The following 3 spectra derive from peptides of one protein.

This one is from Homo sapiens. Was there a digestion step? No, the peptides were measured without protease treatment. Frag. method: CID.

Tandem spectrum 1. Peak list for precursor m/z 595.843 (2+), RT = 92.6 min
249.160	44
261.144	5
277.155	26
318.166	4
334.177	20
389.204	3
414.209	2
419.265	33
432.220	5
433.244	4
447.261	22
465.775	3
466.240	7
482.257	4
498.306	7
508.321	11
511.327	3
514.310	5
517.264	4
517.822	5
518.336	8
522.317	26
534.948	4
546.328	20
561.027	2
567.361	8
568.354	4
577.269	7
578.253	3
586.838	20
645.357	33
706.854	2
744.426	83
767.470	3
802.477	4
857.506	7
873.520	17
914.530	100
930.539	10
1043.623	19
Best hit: YIGIVKQAGLE
How sure: secure, 99%
Fragment assignments: [(261.144, "y2"), (318.166, "y3"), (389.204, "y4"), (517.264, "y5"), (645.357, "y6"), (744.426, "y7"), (857.506, "y8"), (914.530, "y9"), (514.310, "y10 2+"), (277.155, "b2"), (334.177, "b3"), (447.261, "b4"), (546.328, "b5"), (802.477, "b7"), (873.520, "b8"), (930.539, "b9"), (465.775, "b9 2+"), (1043.623, "b10"), (522.317, "b10 2+"), (249.160, "a2"), (419.265, "a4"), (518.336, "a5"), (586.838, "p-H2O 2+")]

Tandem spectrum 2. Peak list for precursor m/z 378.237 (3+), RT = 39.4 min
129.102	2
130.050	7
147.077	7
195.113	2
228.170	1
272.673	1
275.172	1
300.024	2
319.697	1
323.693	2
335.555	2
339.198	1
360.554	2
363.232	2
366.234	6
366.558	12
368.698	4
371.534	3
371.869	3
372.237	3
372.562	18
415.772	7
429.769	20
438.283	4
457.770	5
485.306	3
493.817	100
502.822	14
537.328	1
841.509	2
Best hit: RRYIGIVKQ
How sure: secure, 99%
Fragment assignments: [(147.077, "y1"), (275.172, "y2"), (272.673, "y5 2+"), (323.693, "b5 2+"), (429.769, "b7 2+"), (493.817, "b8 2+"), (130.050, "y1-NH3"), (841.509, "b7-NH3"), (485.306, "b8-NH3 2+"), (372.237, "p-H2O 3+"), (372.562, "p-NH3 3+"), (228.170, "VK internal")]

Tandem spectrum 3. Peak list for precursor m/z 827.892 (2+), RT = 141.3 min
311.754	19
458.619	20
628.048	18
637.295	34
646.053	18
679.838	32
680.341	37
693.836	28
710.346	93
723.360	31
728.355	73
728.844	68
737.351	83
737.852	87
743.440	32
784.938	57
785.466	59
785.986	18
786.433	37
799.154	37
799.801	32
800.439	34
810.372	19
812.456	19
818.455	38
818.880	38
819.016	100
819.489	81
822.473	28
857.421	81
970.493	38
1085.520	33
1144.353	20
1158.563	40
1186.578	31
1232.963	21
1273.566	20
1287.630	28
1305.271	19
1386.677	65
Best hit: YGFTTDLFGRDLSY
How sure: secure, 99%
Fragment assignments: [(710.346, "y6"), (857.421, "y7"), (970.493, "y8"), (1085.520, "y9"), (1186.578, "y10"), (1287.630, "y11"), (1158.563, "b10"), (1273.566, "b11"), (637.295, "b11 2+"), (1386.677, "b12"), (693.836, "b12 2+"), (737.351, "b13 2+"), (737.852, "y13-NH3 2+"), (728.355, "b13-H2O 2+"), (728.844, "b13-NH3 2+"), (818.880, "p-H2O 2+")]

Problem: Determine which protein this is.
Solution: Heterogeneous nuclear ribonucleoprotein F (HNRNPF, P52597).

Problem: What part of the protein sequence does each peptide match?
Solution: RRYIGIVKQ (217-225), YIGIVKQAGLE (219-229), YGFTTDLFGRDLSY (253-266).

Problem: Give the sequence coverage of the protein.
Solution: Covered: 27 of 415 residues = 7%.